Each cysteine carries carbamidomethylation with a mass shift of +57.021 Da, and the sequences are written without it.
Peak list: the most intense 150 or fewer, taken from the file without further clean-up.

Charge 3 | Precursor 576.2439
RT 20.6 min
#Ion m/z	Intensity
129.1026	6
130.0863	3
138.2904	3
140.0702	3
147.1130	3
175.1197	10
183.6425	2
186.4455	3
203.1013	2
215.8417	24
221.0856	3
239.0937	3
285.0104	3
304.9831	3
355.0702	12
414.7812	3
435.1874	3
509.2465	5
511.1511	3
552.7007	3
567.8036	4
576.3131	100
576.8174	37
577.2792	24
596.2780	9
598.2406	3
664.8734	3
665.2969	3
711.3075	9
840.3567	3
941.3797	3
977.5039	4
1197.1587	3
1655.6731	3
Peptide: THTEESTTEDSGNYR
Probability: 99%
Formula: C68H103N21O32 | Calculated mass: 1725.7078 Da | Intensity explained: 15% | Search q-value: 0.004 | Precursor neutral mass: 1725.710 Da | Residues whose order the peaks leave open: T1-E5, S6-T7, G12-Y14
Peak labels:
- y(1), 175.1197
- b(8)-H2O(2+), 435.1874
- y(4), 509.2465
- y(5), 596.2780
- b(5), 598.2406
- y(6), 711.3075
- y(7), 840.3567
- y(8), 941.3797

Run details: Peptides were generated by digestion with trypsin. Instrument = Q Exactive HF-X; fragmentation = HCD.